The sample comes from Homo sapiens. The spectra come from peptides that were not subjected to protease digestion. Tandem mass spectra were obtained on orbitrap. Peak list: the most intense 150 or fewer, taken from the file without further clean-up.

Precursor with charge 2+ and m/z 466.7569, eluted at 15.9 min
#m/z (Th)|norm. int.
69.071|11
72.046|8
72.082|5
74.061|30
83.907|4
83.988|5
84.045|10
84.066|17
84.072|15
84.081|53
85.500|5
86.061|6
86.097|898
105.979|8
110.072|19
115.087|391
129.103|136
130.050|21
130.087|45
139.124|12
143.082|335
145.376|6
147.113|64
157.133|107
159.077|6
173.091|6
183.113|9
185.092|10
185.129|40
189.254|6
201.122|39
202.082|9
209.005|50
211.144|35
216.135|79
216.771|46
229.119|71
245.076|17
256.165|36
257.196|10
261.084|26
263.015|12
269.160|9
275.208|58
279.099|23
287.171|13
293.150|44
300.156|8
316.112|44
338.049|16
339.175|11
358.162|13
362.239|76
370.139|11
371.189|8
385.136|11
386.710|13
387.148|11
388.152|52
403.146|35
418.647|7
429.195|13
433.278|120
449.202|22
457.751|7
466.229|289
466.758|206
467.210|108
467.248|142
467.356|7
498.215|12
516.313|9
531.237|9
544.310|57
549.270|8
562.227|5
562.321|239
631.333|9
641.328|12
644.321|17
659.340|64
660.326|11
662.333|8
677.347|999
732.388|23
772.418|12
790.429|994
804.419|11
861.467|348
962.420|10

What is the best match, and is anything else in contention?
AAIDEASKK
Confidence: 99%

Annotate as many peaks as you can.
84.045 is imm(E-H2O), 84.081 is imm(K-NH3), 86.097 is imm(L/I), 115.087 is a2, 129.103 is y1-H2O, 130.087 is y1-NH3, 143.082 is b2, 147.113 is y1, 157.133 is internal AI-CO, 159.077 is internal AS, 185.129 is internal AI, 201.122 is internal ID-CO, 216.135 is internal SK, 229.119 is internal ID, 245.076 is internal DE, 256.165 is b3, 257.196 is y2-H2O, 269.160 is internal ASK-H2O, 275.208 is y2, 287.171 is internal ASK, 300.156 is internal AID, 316.112 is internal DEA, 339.175 is y6++, 358.162 is internal IDE, 362.239 is y3, 371.189 is b4, 386.710 is y7-H2O++, 403.146 is internal DEAS, 429.195 is internal AIDE, 433.278 is y4, 457.751 is prec-H2O++, 466.758 is prec++, 544.310 is y5-H2O, 562.321 is y5, 659.340 is y6-H2O, 660.326 is y6-NH3, 677.347 is y6, 772.418 is y7-H2O, 790.429 is y7, 861.467 is y8

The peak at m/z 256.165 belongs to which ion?
m/z: 256.165 | Ion: b3 | Description: the first 3 residues (AAI), charge 1+

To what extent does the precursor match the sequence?
The deviation from the calculated m/z of 466.7560 is +1.9 ppm.